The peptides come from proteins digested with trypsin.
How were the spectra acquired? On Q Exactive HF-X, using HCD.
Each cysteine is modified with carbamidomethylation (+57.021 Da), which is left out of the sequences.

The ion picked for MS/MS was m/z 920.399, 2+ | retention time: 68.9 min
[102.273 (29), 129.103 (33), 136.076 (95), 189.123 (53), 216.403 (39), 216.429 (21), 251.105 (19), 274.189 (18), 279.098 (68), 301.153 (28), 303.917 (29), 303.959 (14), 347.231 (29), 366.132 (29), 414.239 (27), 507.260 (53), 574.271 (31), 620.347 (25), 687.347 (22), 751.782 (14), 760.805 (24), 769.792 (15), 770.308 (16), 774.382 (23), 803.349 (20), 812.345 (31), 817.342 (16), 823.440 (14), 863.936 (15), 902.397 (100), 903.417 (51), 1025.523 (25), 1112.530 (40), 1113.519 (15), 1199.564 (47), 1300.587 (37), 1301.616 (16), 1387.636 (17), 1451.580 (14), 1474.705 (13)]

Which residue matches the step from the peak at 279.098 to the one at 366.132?
The gap amounts to 87.034; the matching residue is serine (S) at residue mass 87.032.

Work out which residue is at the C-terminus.
Glycine (G)

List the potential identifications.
{"YDSSSTSSSDRYDSLLG": "secure, 99%"}

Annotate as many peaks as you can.
136.076 Imm-Y, 279.098 b2, 189.123 y2, 1199.564 y11, 1112.530 y10, 1300.587 y12, 366.132 b3, 760.805 b14-18^2, 251.105 a2, 1387.636 y13, 817.342 b15-18^2, 769.792 b14^2, 1451.580 b13, 823.440 y7

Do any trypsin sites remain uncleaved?
Cleavage was missed after R11, for a total of 1.